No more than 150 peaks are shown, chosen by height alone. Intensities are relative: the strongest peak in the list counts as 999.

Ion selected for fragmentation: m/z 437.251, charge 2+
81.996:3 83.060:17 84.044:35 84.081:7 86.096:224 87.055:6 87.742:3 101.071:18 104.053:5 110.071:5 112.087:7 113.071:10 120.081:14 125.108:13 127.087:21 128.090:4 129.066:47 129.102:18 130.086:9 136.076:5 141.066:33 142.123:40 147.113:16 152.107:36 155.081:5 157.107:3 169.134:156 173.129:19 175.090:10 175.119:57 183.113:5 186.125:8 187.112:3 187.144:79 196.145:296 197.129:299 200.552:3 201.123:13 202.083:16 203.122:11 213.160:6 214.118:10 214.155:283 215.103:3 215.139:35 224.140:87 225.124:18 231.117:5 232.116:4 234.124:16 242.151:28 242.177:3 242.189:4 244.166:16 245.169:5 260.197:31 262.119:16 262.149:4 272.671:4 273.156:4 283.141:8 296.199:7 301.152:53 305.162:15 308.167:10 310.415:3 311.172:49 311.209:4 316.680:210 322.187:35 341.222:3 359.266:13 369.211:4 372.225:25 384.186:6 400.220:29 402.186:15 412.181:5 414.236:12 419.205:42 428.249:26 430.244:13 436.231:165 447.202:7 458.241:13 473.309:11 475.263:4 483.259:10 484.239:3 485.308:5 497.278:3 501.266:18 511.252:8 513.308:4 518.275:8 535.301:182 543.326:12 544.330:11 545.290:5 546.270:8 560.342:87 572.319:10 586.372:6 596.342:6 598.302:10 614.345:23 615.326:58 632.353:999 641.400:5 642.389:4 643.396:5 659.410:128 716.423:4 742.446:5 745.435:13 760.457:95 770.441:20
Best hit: QLPVNFR
How sure: secure, 99%
Modifications: none; Formula: C40H64N12O10; Calculated mass: 872.4868 Da; Explained intensity: 63%; Bonds covered: 5 of 6; Protein's organism: Toxoplasma gondii; Precursor neutral mass: 872.487 Da; Stretches of unproven order: V4-N5
Annotation:
84.044  immonium Q-17
86.096  immonium L/I
87.055  immonium N
101.071  a1
112.087  immonium R-17
120.081  immonium F
157.107  y1-18
169.134  internal PV-28
175.119  y1
186.125  internal VN-28
197.129  internal PV
214.118  internal VN
214.155  a2
224.140  b2-18
225.124  b2-17
234.124  internal NF-28
242.151  b2
262.119  internal NF
305.162  y2-17
308.167  y5-17^2+
311.172  internal PVN
311.209  a3
316.680  y5^2+
322.187  y2
419.205  y3-17
428.249  precursor-18^2+
458.241  internal PVNF
518.275  y4-17
535.301  y4
615.326  y5-17
632.353  y5
745.435  y6

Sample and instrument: Species of origin: Toxoplasma gondii ME49. Sample conditions: strain: ME49; extract: in-gel tryptic digest. Proteolysis was carried out with trypsin. Acquisition was done on Orbitrap Eclipse.